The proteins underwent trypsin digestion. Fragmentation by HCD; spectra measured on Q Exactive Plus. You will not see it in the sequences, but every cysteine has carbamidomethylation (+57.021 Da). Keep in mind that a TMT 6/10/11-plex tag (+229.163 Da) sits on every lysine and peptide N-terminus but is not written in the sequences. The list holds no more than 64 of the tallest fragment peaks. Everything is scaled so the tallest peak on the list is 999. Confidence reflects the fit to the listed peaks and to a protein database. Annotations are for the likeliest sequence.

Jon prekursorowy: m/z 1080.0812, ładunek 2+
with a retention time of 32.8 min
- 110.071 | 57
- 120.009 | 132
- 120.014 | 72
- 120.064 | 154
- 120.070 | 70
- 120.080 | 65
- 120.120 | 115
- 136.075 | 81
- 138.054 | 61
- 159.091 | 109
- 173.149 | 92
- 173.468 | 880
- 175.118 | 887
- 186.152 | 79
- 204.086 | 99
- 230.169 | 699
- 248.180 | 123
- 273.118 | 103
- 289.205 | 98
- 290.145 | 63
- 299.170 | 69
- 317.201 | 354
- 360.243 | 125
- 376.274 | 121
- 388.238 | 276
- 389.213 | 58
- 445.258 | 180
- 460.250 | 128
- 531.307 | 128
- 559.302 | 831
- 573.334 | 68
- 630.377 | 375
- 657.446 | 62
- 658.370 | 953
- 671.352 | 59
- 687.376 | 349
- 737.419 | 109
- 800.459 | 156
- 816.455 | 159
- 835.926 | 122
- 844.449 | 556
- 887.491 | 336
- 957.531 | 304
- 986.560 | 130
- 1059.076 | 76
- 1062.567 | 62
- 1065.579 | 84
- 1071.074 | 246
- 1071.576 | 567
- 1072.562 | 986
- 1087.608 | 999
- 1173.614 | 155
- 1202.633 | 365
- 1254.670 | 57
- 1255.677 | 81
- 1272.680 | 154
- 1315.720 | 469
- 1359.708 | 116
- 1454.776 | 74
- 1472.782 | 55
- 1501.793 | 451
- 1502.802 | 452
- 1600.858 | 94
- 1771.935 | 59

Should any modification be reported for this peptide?
No modifications to list.

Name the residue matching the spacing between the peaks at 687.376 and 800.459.
The gap is 113.083, which matches leucine or isoleucine (L/I), residue mass 113.084.

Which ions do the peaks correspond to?
175.118  y1+
290.145  y2+
389.213  y3+
460.250  y4+
573.334  y5+
687.376  y7+
800.459  y8+
887.491  y9+
986.560  y10+
1087.608  y11+
1202.633  y12+
1315.720  y13+
1501.793  y14+
1600.858  y15+
1771.935  y17+
317.201  b1+
388.238  b2+
445.258  b3+
559.302  b4+
658.370  b5+
844.449  b6+
957.531  b7+
1072.562  b8+
1173.614  b9+
1272.680  b10+
1359.708  b11+
1472.782  b12+
273.118  y2-NH3+
1254.670  b10-H2O+
1454.776  b12-H2O+
289.205  a1+
360.243  a2+
531.307  a4+
630.377  a5+
816.455  a6+
1071.074  p-H2O++
1071.576  p-NH3++
299.170  int GGIA
159.091  imm. W
230.169  cleaved tag
1255.677  b10-H2O+ 13C
1502.802  y14+ 13C

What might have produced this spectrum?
{"SAGNVWLDTVSIGGIAVDR": 0.99}